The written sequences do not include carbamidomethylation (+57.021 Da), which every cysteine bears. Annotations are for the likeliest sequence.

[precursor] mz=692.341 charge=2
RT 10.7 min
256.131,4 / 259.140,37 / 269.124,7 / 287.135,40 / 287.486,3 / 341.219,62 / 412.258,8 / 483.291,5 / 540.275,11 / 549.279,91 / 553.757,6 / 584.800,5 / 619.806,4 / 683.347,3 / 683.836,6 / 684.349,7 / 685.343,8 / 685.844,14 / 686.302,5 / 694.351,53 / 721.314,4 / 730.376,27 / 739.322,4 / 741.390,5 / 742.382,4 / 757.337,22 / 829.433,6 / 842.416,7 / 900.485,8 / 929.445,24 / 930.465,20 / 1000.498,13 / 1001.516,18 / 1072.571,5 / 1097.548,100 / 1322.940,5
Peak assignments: 341.219 [y3]; 412.258 [y4]; 483.291 [y5]; 741.390 [y7]; 842.416 [y8]; 929.445 [y9]; 1000.498 [y10]; 1097.548 [y11]; 549.279 [y11^2+]; 584.800 [y12^2+]; 287.135 [b4]; 540.275 [y11-H2O^2+]; 269.124 [b4-H2O]; 259.140 [a4]; 683.347 [prec-H2O^2+]; 683.836 [prec-NH3^2+]; 256.131 [PAS internal]
Proposed peptide: TGGAPASTEEAAPPK, probability 99%
PTMs: none; Intensity explained: 66%; Backbone bonds with an ion: 9 of 14; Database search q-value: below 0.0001; Protein: Lipoprotein (MXAN_1539, Q1DC33); Species: Myxococcus xanthus; Observed mass: 1382.667 Da

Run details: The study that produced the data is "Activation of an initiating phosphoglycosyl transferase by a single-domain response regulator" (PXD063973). organism=Myxococcus xanthus DK 1622. Digestion of the proteins employed trypsin. Data were collected with HCD fragmentation on Orbitrap Exploris 480.